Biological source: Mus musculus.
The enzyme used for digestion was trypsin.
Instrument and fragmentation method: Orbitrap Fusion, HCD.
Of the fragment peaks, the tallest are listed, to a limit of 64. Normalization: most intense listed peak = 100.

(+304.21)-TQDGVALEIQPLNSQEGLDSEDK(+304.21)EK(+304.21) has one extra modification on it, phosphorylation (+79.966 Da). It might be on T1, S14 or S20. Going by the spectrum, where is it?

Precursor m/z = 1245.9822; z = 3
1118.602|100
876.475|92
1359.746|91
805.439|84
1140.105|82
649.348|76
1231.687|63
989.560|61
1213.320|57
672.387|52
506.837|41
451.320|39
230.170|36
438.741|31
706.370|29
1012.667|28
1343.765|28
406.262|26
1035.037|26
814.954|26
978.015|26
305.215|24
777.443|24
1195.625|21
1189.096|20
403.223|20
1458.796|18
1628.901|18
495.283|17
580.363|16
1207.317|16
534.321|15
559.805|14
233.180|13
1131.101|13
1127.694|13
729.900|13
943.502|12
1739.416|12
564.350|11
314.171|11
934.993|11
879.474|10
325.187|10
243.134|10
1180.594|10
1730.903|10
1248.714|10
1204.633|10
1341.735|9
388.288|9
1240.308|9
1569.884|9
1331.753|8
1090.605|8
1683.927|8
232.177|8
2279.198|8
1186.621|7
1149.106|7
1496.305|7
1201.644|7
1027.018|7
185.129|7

Checked against y6++ at 672.387, y9++ at 814.954 and y6 at 1343.765: S14 fits, no fit for S20. b6 at 876.475, b8 at 1118.602 and b10 at 1359.746 can be explained by S14 but not by T1. It sits on S14: (+304.21)-TQDGVALEIQPLNS(+79.97)QEGLDSEDK(+304.21)EK(+304.21).

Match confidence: firm, 99%
Fragment matches:
int(AL) 185.129
int(LE) 243.134
tag ion 305.215
int(ALE) 314.171
int(PLN) 325.187
b1 406.262
y1 451.320
y3++ 506.837
b2 534.321
y4++ 564.350
y2 580.363
b3 649.348
y6++ 672.387
b4 706.370
y7++ 729.900
y8-H2O++ 777.443
b5 805.439
y9++ 814.954
b6 876.475
y10++ 879.474
y11-NH3++ 934.993
y11++ 943.502
y12-H3PO4++ 978.015
b7 989.560
y3 1012.667
y13-H3PO4++ 1035.037
a8 1090.605
b8 1118.602
y4 1127.694
y15-H3PO4++ 1140.105
y15++ 1189.096
precursor-H3PO4+++ 1213.320
b9 1231.687
precursor-NH3+++ 1240.308
a10 1331.753
b10-H2O 1341.735
y6 1343.765
b10 1359.746
y7 1458.796
b12 1569.884
y9 1628.901
b13 1683.927
y15-H3PO4 2279.198